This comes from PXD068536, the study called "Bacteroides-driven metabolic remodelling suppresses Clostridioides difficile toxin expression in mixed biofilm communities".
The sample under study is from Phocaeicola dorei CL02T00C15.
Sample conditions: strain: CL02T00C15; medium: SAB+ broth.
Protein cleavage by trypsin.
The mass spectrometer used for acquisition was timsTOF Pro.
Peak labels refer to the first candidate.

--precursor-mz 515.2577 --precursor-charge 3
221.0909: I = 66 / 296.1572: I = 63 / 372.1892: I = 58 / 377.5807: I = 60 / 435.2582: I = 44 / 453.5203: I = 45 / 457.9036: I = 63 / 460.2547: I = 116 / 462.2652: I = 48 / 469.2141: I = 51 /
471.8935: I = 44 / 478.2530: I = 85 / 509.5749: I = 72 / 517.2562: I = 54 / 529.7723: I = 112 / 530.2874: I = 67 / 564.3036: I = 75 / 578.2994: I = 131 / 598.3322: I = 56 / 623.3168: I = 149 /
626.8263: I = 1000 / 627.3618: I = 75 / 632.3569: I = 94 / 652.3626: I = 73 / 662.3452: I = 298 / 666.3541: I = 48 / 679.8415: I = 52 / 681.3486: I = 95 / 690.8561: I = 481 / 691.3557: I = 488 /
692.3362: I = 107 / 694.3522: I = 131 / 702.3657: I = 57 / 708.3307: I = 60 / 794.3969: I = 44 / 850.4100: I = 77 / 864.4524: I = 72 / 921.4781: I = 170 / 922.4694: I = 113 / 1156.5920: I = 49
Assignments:
* 460.2547 = y4
* 623.3168 = y5 +Y
* 694.3522 = y6 +A
* 864.4524 = y8 +GL
* 921.4781 = y9 +G
* 529.7723 = y10^2 +H
* 578.2994 = y11^2 +P
* 626.8263 = y12^2 +P
* 662.3452 = y13^2 +A
* 690.8561 = y14^2 +G
* 221.0909 = b2 +YG
* 691.3557 = y14^2 isotope
Hits:
* YGAPPHGGLAYGLDR 99%
Chemical formula: C70H102N20O20
Observed mass: 1542.751 Da
Order taken from the database: G8-L9, G12-R15